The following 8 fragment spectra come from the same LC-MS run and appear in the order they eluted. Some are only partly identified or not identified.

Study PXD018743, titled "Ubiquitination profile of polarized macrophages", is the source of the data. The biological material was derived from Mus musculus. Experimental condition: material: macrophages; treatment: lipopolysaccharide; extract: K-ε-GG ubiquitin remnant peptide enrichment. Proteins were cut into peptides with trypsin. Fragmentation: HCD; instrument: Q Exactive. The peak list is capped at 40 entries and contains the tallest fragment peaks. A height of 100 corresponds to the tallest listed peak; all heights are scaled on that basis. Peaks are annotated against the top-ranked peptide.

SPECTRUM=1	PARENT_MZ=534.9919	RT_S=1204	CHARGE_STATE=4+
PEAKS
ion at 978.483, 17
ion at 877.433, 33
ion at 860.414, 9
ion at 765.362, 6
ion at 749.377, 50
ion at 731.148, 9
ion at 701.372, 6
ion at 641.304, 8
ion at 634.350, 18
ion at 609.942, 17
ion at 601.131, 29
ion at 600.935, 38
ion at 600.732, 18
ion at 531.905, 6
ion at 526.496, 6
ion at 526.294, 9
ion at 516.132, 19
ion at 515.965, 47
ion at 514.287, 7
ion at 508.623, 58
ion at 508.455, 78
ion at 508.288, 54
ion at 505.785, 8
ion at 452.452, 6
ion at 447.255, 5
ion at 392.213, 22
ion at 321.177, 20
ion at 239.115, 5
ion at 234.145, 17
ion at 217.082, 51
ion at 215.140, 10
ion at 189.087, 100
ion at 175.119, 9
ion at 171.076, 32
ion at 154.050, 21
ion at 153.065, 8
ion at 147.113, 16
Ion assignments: 147.113 = y1; 189.087 = a2; 215.140 = int. LT; 217.082 = b2; 234.145 = y2; 239.115 = int. TH; 321.177 = y3; 392.213 = y4; 634.350 = y5; 749.377 = y6; 860.414 = y7-NH3; 877.433 = y7; 978.483 = y8
Sequences that fit: {"SEELTHSTNC[Carbamidomethyl]TQDK[GG]ASSK": 0.99}
Formula: C83H137N27O37S
Precursor mass error: -0.2 ppm
Intensity explained: 42%
Observed mass: 2135.938 Da

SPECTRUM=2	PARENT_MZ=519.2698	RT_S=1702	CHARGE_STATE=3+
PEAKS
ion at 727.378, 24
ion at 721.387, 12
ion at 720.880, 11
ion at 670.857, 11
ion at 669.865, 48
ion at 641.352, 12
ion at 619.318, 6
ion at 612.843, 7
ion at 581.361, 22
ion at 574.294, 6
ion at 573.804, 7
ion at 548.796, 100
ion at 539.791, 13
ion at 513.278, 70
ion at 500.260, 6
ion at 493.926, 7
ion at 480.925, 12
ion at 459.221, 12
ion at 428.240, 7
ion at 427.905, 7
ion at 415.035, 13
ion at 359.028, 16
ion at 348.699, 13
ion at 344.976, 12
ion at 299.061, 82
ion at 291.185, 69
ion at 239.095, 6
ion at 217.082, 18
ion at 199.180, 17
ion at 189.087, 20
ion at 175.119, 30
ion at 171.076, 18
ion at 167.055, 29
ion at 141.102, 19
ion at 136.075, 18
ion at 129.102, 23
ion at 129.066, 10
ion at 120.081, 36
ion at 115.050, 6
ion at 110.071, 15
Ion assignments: 110.071 = immonium H; 175.119 = y1; 189.087 = a2; 217.082 = b2; 291.185 = y4²⁺; 348.699 = y5²⁺; 459.221 = b3; 513.278 = y8²⁺; 539.791 = y9-H2O²⁺; 548.796 = y9²⁺; 581.361 = y4; 669.865 = y10²⁺; 727.378 = y11²⁺
Sequences that fit: {"TDK[GG]ATVEDHLRR isolated at M+1": 0.99}
Formula: C63H107N23O23
Intensity explained: 52%
Observed mass: 1554.788 Da (M+1 peak)

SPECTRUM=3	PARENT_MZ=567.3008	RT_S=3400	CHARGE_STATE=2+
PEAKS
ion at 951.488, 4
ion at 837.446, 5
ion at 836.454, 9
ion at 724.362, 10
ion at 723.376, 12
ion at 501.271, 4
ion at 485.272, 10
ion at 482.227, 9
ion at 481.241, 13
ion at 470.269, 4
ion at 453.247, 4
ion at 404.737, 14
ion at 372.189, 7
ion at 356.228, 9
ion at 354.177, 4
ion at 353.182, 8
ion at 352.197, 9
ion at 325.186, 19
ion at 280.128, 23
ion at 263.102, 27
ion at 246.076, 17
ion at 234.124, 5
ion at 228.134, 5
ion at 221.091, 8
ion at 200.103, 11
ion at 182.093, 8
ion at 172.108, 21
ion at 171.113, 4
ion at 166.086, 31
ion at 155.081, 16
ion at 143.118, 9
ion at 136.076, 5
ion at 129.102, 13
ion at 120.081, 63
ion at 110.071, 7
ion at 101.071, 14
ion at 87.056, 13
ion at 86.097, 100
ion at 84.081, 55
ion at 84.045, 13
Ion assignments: 84.045 = immonium E-H2O; 86.097 = immonium L/I; 87.056 = immonium N; 101.071 = a1; 120.081 = immonium F; 143.118 = int. GL-CO; 166.086 = y1; 171.113 = int. GL; 172.108 = a2; 182.093 = b2-H2O; 200.103 = b2; 228.134 = int. IN; 263.102 = y2-NH3; 280.128 = y2; 352.197 = b4-H2O; 353.182 = b4-NH3; 354.177 = int. EK[GG]-H2O; 356.228 = int. K[GG]I; 372.189 = int. EK[GG]; 470.269 = int. K[GG]IN; 481.241 = b5-H2O; 482.227 = b5-NH3; 485.272 = int. LEK[GG]; 723.376 = b6-H2O; 724.362 = b6-NH3; 836.454 = b7-H2O; 837.446 = b7-NH3; 951.488 = b8-NH3
Sequences that fit: {"QAGLEK[GG]INF": 0.80, "something else": 0.20}
Observed mass: 1132.587 Da

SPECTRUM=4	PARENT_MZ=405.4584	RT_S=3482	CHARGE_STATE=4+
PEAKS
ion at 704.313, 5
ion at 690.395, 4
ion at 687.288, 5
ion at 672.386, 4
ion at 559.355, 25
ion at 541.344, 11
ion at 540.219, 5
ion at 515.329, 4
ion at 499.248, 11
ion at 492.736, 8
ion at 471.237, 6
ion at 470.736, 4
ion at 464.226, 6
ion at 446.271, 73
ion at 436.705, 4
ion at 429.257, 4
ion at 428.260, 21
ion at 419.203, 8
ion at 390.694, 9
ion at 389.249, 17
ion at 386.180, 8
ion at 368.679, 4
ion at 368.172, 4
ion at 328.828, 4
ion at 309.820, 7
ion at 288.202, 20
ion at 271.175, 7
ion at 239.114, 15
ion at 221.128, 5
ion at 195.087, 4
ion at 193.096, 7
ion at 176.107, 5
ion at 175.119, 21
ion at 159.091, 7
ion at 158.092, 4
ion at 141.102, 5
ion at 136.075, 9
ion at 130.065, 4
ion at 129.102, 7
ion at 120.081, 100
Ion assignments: 120.081 = immonium F; 158.092 = y1-NH3; 159.091 = immonium W; 175.119 = y1; 221.128 = a2; 239.114 = int. TH; 271.175 = y2-NH3; 288.202 = y2; 368.172 = b3-H2O; 386.180 = b3; 389.249 = y3; 428.260 = y4-H2O; 446.271 = y4; 540.219 = int. THWD; 541.344 = y5-H2O; 559.355 = y5; 672.386 = y6-H2O; 687.288 = b5; 690.395 = y6
Sequences that fit: {"FTHWDK[GG]MLGTLR": 0.99}
Formula: C73H111N21O19S
Precursor mass error: -2.5 ppm
Intensity explained: 74%
Observed mass: 1617.804 Da

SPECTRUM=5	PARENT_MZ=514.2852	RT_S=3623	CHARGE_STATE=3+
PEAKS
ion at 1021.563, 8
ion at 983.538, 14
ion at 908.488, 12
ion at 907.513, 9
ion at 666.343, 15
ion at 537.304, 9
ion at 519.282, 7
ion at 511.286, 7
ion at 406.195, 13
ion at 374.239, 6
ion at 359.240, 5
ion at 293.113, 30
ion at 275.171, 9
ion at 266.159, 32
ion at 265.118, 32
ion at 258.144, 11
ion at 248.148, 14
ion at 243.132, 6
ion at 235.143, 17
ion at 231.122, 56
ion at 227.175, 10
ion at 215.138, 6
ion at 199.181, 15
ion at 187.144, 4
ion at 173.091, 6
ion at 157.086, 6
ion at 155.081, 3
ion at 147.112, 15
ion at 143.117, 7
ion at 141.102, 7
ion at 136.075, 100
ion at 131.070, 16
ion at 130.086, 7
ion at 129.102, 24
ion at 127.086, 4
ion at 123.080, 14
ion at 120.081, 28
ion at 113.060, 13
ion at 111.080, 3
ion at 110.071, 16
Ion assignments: 129.102 = y1-H2O; 130.086 = y1-NH3; 136.075 = immonium Y; 147.112 = y1; 199.181 = int. LL-CO; 215.138 = int. EL-CO; 227.175 = int. LL; 243.132 = int. EL; 258.144 = y2-NH3; 265.118 = a2; 275.171 = y2; 293.113 = b2; 374.239 = y3; 406.195 = b3; 511.286 = y7²⁺; 519.282 = b4; 537.304 = y4; 666.343 = y5; 908.488 = y6; 1021.563 = y7
Sequences that fit: {"YELLLK[GG]EYVQK isolated at M+1": 0.99}
Formula: C72H114N16O21
Intensity explained: 55%
Observed mass: 1539.834 Da (M+1 peak)

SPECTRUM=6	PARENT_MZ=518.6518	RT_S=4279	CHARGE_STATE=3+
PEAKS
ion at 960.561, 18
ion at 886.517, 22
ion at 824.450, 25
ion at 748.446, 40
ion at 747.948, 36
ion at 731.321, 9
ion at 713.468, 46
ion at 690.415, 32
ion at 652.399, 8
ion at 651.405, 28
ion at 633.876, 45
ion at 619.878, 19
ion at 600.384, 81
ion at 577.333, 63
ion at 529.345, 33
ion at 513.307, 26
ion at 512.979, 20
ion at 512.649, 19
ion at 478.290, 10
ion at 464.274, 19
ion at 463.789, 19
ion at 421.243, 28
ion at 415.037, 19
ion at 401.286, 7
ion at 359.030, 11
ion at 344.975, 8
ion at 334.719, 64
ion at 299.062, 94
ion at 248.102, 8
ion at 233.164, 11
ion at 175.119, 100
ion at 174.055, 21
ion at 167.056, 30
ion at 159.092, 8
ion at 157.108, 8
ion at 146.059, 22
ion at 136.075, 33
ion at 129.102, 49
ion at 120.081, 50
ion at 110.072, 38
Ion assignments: 157.108 = b2²⁺; 159.092 = immonium W; 175.119 = y1; 248.102 = int. GW[Trp->Kynurenin]; 401.286 = y3; 421.243 = b7²⁺; 464.274 = b4-NH3; 512.649 = prec-H2O³⁺; 512.979 = prec-NH3³⁺; 513.307 = b9²⁺; 529.345 = y4; 577.333 = b10²⁺; 600.384 = y5; 633.876 = b11²⁺; 651.405 = b6; 690.415 = b12²⁺; 713.468 = y6; 824.450 = b7-NH3; 886.517 = y7-NH3; 960.561 = y8
Sequences that fit: {"RRPALGW[Trp->Kynurenin]LAQLLR": 0.90}
Formula: C70H120N24O16
Precursor mass error: +1.4 ppm
Intensity explained: 52%
Observed mass: 1552.934 Da

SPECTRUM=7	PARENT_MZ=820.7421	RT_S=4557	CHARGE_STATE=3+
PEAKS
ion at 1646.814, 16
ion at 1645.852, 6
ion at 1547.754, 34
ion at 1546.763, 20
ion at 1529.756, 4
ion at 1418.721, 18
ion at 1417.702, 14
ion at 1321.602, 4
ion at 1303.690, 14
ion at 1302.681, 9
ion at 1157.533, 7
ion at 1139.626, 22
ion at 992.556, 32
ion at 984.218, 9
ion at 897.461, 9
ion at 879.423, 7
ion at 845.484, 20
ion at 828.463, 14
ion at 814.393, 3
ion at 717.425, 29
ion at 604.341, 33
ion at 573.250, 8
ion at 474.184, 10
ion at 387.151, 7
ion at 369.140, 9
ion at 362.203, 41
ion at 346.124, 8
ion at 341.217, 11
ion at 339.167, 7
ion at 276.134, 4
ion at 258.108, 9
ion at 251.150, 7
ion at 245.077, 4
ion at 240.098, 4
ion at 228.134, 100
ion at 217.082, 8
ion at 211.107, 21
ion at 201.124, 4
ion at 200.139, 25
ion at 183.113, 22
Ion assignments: 183.113 = int. LS-H2O; 200.139 = a2; 201.124 = int. LS; 211.107 = b2-NH3; 217.082 = int. SE; 228.134 = b2; 240.098 = int. EQ-H2O; 245.077 = int. ED; 258.108 = int. EQ; 276.134 = int. FQ; 341.217 = b3; 346.124 = int. SEE; 362.203 = y3; 369.140 = int. EEQ-H2O; 387.151 = int. EEQ; 474.184 = int. SEEQ; 604.341 = y4; 717.425 = y5; 814.393 = b7; 828.463 = y6-NH3; 845.484 = y6; 992.556 = y7; 1139.626 = y8; 1157.533 = b10; 1302.681 = y9; 1303.690 = y9 iso1; 1417.702 = y10; 1546.763 = y11; 1547.754 = y11 iso1
Sequences that fit: {"LNLSEEQVEDYFFQLK[GG]SQK isolated at M+1": 0.99}
Formula: C110H167N27O37
Intensity explained: 85%
Observed mass: 2459.204 Da (M+1 peak)

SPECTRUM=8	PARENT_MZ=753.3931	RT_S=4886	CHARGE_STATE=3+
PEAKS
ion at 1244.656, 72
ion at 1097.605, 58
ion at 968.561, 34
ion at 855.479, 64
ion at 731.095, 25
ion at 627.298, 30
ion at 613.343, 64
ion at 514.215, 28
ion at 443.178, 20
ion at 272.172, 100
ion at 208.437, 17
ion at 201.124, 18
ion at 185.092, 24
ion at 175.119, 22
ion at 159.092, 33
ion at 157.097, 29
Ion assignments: 157.097 = a2; 159.092 = immonium W; 175.119 = y1; 185.092 = b2; 272.172 = y2; 443.178 = b4; 514.215 = b5; 613.343 = y5; 627.298 = b6; 855.479 = y6; 968.561 = y7; 1097.605 = y8
Sequences that fit: {"SPEEALVWTFELK[GG]NNLPR isolated at M+1": 0.99}
Formula: C102H157N27O31
Intensity explained: 79%
Observed mass: 2257.157 Da (M+1 peak)